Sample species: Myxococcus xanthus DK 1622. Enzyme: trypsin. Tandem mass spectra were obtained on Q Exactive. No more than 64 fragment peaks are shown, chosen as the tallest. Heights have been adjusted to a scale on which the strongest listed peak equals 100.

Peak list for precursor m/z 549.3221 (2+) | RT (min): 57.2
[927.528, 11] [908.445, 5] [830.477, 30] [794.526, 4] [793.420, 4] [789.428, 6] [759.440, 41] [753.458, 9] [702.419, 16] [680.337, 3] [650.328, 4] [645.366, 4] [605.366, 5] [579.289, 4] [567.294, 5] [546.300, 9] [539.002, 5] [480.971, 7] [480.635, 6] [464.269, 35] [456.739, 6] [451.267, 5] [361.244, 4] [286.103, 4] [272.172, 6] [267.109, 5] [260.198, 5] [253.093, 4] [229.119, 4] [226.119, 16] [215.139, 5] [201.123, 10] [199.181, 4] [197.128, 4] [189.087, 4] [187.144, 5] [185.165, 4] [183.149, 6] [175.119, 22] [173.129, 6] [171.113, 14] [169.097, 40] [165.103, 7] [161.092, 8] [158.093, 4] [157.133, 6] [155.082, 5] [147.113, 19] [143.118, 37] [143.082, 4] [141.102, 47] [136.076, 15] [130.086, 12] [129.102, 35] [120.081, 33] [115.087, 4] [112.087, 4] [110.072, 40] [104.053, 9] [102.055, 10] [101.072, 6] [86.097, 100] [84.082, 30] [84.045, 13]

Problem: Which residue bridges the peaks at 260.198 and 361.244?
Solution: The spacing of 101.046 matches threonine (T), whose residue mass is 101.048.

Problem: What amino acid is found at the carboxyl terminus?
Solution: The residue is lysine (K).

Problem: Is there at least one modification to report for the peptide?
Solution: No, none.

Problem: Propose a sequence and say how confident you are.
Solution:
#1 AVPAGPPFTLK [confident]

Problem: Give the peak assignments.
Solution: immonium L/I (86.097); internal PA-CO (141.102); y7 (759.440); internal PA (169.097); a2 (143.118); y9++ (464.269); y1-H2O (129.102); immonium F (120.081); y8 (830.477); immonium K-NH3 (84.082); y1 (147.113); internal PAG (226.119); y6 (702.419); b2 (171.113); y1-NH3 (130.086); y9 (927.528); y2 (260.198); internal TL (215.139); internal TL-CO (187.144); internal GP (155.082); y5 (605.366); internal PAGPPF (567.294); y3 (361.244); internal VP (197.128)